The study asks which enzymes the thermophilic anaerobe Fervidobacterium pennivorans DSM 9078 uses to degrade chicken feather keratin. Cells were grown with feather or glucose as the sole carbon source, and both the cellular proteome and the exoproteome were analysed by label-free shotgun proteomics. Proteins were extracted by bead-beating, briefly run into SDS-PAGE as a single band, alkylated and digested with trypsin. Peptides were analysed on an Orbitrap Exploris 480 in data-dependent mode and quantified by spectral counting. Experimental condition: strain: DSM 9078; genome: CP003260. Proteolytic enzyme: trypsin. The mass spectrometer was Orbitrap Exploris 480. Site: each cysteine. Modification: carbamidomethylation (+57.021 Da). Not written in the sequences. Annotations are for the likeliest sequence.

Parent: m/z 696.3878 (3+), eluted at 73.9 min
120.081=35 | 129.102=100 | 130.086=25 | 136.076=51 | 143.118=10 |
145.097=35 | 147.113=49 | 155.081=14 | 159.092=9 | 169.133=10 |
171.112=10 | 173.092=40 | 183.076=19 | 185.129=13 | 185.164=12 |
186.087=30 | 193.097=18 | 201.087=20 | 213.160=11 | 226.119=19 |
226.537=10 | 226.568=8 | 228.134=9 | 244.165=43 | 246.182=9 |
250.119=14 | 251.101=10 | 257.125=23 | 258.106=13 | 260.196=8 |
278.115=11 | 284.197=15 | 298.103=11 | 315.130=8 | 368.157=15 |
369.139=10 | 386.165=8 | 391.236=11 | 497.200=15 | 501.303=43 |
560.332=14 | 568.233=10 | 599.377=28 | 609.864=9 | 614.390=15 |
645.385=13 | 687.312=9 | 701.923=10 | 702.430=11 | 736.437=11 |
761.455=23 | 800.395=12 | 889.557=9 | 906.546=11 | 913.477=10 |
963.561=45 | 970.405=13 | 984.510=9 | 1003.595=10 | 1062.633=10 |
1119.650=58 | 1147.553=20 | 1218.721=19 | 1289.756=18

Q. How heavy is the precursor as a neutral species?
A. It is 2086.142 Da, since (m/z − 1.00728) × 3 gives that value.

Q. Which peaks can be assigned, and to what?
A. 129.102 is y1-H2O | 130.086 is y1-NH3 | 147.113 is y1 | 173.092 is a2 | 183.076 is b2-H2O | 201.087 is b2 | 228.134 is internal AVG | 257.125 is internal AGQ | 258.106 is b3 | 260.196 is y2 | 284.197 is internal AVI | 315.130 is internal GQE | 368.157 is b4-H2O | 369.139 is b4-NH3 | 386.165 is b4 | 497.200 is b5-H2O | 560.332 is y11^2 | 568.233 is b6-H2O | 599.377 is y5 | 609.864 is y12^2 | 645.385 is y13^2 | 701.923 is y14^2 | 702.430 is y14^2 M+1 | 736.437 is y6 | 906.546 is y8 | 963.561 is y9 | 1062.633 is y10 | 1119.650 is y11 | 1218.721 is y12 | 1289.756 is y13

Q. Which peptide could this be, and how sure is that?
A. EAGQEAVIAVGVGGLHPEIIK (99%)

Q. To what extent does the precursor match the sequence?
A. Against the calculated m/z of 696.3880, the error is -0.3 ppm.